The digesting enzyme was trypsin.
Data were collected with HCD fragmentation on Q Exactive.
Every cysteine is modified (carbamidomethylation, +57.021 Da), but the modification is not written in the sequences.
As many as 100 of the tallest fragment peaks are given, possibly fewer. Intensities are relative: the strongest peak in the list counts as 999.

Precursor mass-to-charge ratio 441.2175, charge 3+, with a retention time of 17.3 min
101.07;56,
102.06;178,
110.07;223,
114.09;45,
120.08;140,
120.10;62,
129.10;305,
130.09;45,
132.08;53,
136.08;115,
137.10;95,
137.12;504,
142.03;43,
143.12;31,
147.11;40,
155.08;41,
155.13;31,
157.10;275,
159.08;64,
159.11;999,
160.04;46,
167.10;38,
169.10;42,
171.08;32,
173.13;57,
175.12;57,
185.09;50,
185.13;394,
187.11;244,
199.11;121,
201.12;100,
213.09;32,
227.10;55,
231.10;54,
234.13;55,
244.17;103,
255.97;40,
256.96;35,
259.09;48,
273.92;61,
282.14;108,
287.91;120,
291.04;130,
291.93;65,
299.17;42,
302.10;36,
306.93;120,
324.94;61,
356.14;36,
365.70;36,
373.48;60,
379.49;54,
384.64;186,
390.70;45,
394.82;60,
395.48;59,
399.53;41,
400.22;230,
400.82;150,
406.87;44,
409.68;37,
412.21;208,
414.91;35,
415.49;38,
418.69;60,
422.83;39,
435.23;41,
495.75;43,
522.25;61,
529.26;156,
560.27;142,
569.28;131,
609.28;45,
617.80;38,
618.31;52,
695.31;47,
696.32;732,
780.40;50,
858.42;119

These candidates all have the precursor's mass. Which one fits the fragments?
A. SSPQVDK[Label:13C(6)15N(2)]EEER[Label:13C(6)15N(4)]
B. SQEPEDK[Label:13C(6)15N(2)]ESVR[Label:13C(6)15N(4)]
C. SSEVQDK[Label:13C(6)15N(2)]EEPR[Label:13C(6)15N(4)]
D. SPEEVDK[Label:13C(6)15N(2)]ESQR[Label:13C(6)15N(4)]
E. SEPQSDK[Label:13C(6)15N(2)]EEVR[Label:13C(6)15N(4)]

(D)

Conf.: 99%
Peak identities:
- 185.13: y1
- 157.10: y2++
- 400.22: y3
- 529.26: y4
- 780.40: y6
- 390.70: y6++
- 569.28: y9++
- 617.80: y10++
- 412.21: y10+++
- 185.09: b2
- 495.75: y8-H2O++
- 560.27: y9-H2O++
- 101.07: immonium Q
- 102.06: immonium E
- 618.31: y10++ iso1